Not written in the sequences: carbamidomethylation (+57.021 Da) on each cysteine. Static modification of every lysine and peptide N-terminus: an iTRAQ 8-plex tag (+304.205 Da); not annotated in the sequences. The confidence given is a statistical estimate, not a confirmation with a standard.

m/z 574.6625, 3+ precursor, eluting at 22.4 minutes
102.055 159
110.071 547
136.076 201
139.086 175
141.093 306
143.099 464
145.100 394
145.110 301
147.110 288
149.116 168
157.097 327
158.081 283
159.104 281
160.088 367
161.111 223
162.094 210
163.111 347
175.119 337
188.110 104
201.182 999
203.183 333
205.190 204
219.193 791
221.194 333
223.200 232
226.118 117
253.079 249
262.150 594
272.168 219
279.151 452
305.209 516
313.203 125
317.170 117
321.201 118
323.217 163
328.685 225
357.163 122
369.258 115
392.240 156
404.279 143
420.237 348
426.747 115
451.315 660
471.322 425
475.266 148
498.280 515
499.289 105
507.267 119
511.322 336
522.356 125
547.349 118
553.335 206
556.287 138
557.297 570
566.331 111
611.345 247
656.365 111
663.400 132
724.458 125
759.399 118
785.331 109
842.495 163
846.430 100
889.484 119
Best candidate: DHVLTSENAK - fairly high
Mods: only the fixed ones; Chemical formula: C60[13C]14H124N20[15N]2O24; Monoisotopic mass: 1720.9569 Da; Mass error: +5.1 ppm; Explained intensity: 23%; Taxon: Penaeus vannamei; Neutral mass: 1720.966 Da; Order not shown by the fragments: L4-N8
Explained peaks:
* 451.32 = y1
* 557.30 = b2
* 110.07 = imm(H)
* 305.21 = intact tag
* 279.15 = b2++
* 420.24 = b1
* 328.69 = b3++
* 102.06 = imm(E)
* 392.24 = a1
* 522.36 = y2
* 656.37 = b3

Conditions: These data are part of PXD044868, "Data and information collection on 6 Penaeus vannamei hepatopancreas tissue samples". The analysed material came from Penaeus vannamei. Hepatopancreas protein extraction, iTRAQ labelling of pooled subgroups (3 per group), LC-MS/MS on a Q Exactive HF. Experimental condition: material: hepatopancreas; treatment: white spot syndrome virus infection; time: 12 h post infection. The sample was digested using trypsin. MS used: Q Exactive HF.